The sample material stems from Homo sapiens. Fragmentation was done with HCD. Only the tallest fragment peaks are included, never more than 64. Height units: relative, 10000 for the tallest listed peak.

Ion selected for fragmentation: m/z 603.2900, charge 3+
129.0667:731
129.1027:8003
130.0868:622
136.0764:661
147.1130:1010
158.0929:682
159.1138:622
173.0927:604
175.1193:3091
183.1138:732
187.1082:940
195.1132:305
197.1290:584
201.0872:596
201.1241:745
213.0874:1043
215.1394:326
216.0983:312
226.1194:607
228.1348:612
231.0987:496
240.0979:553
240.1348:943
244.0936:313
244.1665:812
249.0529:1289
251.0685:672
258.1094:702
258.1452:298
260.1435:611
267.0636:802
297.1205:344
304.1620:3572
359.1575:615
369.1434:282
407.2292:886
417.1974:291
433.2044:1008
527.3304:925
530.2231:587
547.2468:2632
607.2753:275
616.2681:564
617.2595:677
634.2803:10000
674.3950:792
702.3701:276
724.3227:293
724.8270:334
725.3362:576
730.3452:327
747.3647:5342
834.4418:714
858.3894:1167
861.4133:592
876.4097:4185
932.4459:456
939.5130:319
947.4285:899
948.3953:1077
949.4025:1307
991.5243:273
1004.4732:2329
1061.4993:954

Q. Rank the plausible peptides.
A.
- M(ox)KAVTEQGAELSNEER (probable, 95%)

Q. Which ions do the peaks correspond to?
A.
634.2803	y5
747.3647	y6
876.4097	y7
304.1620	y2
175.1193	y1
547.2468	y4
1004.4732	y9
858.3894	y7-H2O
213.0874	int(TE-H2O)
433.2044	y3
1061.4993	b10
201.1241	int(VT)
183.1138	int(VT-H2O)
129.0667	int(GA)
258.1094	int(EQ)
158.0929	y1-NH3
617.2595	y5-NH3
359.1575	int(TEQ)
173.0927	int(AE-CO)
201.0872	int(AE)
861.4133	b8
530.2231	y4-NH3
616.2681	y5-H2O
240.0979	int(EQ-H2O)
231.0987	int(TE)
932.4459	b9
730.3452	y6-NH3
244.0936	int(NE)
216.0983	int(NE-CO)